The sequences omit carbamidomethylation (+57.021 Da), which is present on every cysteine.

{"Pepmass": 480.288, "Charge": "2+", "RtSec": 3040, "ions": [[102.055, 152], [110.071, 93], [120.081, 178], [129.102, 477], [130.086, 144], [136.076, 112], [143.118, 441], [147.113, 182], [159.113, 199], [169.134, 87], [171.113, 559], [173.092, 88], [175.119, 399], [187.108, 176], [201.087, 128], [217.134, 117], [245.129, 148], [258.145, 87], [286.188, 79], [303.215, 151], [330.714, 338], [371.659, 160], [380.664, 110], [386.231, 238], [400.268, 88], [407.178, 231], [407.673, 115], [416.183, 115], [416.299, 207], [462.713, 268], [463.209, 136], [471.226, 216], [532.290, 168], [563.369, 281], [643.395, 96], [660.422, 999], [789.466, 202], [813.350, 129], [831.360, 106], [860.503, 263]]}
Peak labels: 175.119 y1; 303.215 y2; 416.299 y3; 563.369 y4; 660.422 y5; 330.714 y5^2+; 789.466 y6; 860.503 y7; 171.113 b2; 286.188 y2-NH3; 643.395 y5-NH3; 386.231 y6-H2O^2+; 143.118 a2; 173.092 int AE-CO; 201.087 int AE; 217.134 int PF-CO; 245.129 int PF; 102.055 immonium E; 120.081 immonium F
Rank 1: VAEPFIKR
Assignment confidence: high, 99%
PTMs: none
Chemical formula: C45H74N12O11
Matched intensity: 60%
Bond coverage: 7 of 7
Source protein: Uridylate kinase (pyrH, Q8R6G5)
Precursor neutral mass: 958.561 Da

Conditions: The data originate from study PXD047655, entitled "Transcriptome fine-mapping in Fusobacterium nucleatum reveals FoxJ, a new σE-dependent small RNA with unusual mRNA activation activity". Organism(s): Fusobacterium nucleatum subsp. nucleatum ATCC 23726. Conditions of this sample: strain: ATCC 23726; material: cells; genome: NZ_CP028109.1. Protease used: trypsin. Tandem mass spectra were obtained on Orbitrap Fusion by means of HCD fragmentation.